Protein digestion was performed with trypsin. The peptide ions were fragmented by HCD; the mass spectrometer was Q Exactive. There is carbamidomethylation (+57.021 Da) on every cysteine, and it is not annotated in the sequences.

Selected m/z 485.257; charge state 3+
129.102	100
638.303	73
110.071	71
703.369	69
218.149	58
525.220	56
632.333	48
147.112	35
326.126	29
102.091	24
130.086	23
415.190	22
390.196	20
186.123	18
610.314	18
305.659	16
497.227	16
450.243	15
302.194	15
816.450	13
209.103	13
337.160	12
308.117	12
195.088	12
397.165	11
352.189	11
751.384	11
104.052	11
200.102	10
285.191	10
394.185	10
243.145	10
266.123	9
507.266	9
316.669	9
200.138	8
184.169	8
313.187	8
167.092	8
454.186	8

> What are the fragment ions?
147.11 = y1; 218.15 = y2; 167.09 = y3(2+); 390.20 = y4; 632.33 = y7; 316.67 = y7(2+); 703.37 = y8; 352.19 = y8(2+); 816.45 = y9; 326.13 = b3; 397.17 = b4; 454.19 = b5; 525.22 = b6; 638.30 = b7; 751.38 = b8; 129.10 = y1-H2O; 130.09 = y1-NH3; 200.14 = y2-H2O; 308.12 = b3-H2O; 497.23 = a6; 186.12 = int. GK; 195.09 = int. GH; 200.10 = int. AGA; 209.10 = int. HA; 243.15 = int. GGK; 266.12 = int. GHA; 313.19 = int. AGAI; 337.16 = int. HAGA; 104.05 = Imm-M; 110.07 = Imm-H

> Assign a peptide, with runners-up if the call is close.
MGHAGAIIAGGKGDAK
Est. probability: 99%

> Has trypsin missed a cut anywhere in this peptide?
It contains 1, located after K12.

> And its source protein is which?
Succinate--CoA ligase [ADP-forming] subunit alpha, mitochondrial (DASC09_052170, A0AAV5QTI8, Saccharomycopsis crataegensis), residues 278 to 293.